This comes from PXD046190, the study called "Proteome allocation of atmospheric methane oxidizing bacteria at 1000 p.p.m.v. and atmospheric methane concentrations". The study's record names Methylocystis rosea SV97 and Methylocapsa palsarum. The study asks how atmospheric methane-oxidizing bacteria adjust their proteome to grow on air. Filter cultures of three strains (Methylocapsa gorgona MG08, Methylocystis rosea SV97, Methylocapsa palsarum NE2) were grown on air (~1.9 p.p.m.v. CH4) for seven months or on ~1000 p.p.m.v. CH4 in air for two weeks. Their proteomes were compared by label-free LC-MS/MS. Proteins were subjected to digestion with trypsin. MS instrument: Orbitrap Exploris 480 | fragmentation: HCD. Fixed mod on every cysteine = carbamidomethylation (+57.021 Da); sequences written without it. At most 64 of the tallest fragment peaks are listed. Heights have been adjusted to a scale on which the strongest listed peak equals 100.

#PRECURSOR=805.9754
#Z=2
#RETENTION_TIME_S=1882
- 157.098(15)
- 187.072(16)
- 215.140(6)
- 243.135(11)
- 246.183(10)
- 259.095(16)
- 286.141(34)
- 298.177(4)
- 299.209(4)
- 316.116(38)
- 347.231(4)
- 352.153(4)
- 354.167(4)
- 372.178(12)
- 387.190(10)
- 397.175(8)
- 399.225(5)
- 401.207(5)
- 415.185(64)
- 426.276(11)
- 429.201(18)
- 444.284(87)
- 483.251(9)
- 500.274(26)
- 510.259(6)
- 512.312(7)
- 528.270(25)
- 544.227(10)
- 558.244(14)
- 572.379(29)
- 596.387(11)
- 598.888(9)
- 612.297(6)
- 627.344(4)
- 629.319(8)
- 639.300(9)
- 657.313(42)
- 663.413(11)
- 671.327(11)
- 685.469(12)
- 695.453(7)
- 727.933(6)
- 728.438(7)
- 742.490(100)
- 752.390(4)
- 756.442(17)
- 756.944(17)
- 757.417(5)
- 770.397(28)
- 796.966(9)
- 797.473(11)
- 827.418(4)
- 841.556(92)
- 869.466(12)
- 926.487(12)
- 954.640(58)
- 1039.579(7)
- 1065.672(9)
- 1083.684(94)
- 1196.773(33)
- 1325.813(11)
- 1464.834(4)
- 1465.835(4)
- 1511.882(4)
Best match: VGEEIEIVGLKPTVK
P(correct): 0.99
Formula: C73H127N17O23 | Calculated mass: 1609.9291 Da | Bond coverage: 14 of 14 | Protein match: Elongation factor Tu (tuf, A0A1I3YCY5) | Residues: 241-255 | Observed mass: 1609.936 Da
Ion assignments: b2+ (157.098); internal GE (187.072); internal EI-CO (215.140); internal EI (243.135); y2+ (246.183); internal EE (259.095); b3+ (286.141); internal PTV (298.177); internal GLK (299.209); internal GEE (316.116); y3+ (347.231); internal EEI-H2O (354.167); internal EEI (372.178); a4+ (387.190); b4-H2O+ (397.175); internal EIVG (399.225); b4+ (415.185); y4-H2O+ (426.276); internal GEEI (429.201); y4+ (444.284); a5+ (500.274); b5-H2O+ (510.259); b5+ (528.270); y5+ (572.379); y11++ (598.888); a6+ (629.319); b6-H2O+ (639.300); b6+ (657.313); y12++ (663.413); y6+ (685.469); y13++ (727.933); y13++ isotope (728.438); y7+ (742.490); b7-H2O+ (752.390); y14++ (756.442); y14++ isotope (756.944); b7+ (770.397); parent-H2O++ (796.966); parent-H2O++ isotope (797.473); y8+ (841.556); b8+ (869.466); b9+ (926.487); y9+ (954.640); b10+ (1039.579); y10-H2O+ (1065.672); y10+ (1083.684); y11+ (1196.773); y12+ (1325.813); b14+ (1464.834); b14+ isotope (1465.835); y14+ (1511.882)